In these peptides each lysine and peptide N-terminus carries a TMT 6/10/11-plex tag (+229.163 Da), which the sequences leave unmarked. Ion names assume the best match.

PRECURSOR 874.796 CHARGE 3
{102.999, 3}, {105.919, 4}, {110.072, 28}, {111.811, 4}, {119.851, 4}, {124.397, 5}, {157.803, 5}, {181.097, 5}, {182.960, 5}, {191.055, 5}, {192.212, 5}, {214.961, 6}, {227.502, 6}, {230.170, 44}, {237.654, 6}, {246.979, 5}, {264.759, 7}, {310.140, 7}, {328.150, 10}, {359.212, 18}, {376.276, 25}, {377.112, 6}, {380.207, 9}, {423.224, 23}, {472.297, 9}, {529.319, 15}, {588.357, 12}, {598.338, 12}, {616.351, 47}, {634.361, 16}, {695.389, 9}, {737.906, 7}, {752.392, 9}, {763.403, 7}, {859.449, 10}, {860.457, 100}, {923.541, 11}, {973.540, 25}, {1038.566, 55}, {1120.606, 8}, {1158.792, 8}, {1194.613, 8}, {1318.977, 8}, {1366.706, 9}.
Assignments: 376.28 y1, 634.36 y3, 763.40 y4, 860.46 y5, 973.54 y6, 1120.61 y7, 359.21 b1, 472.30 b2, 529.32 b3, 616.35 b4, 923.54 b7, 1038.57 b8, 598.34 b4-H2O, 695.39 b5-H2O, 588.36 a4, 310.14 internal-PTE-H2O, 328.15 internal-PTE, 423.22 internal-PPLD, 110.07 imm. H, 230.17 cleaved tag
Suggested sequence: EIGSPPLDPTEHFLPEEEK
Assignment confidence: confident
PTMs: only the fixed ones
Elemental formula: C113[13C]8H186N24[15N]2O38
Matched intensity: 77%
Bonds covered: 12 of 18
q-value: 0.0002
Measured neutral mass: 2621.366 Da

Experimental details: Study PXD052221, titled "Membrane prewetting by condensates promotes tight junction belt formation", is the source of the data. Source species: Canis lupus familiaris. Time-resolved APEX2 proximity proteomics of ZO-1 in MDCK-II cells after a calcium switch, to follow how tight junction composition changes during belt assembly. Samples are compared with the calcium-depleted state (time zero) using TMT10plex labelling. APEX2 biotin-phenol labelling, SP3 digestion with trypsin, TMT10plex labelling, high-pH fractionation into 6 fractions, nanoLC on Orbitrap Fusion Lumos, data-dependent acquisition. The sample: strain: MDCK-II. Digestion of the proteins employed trypsin. Acquisition was done on Orbitrap Fusion Lumos.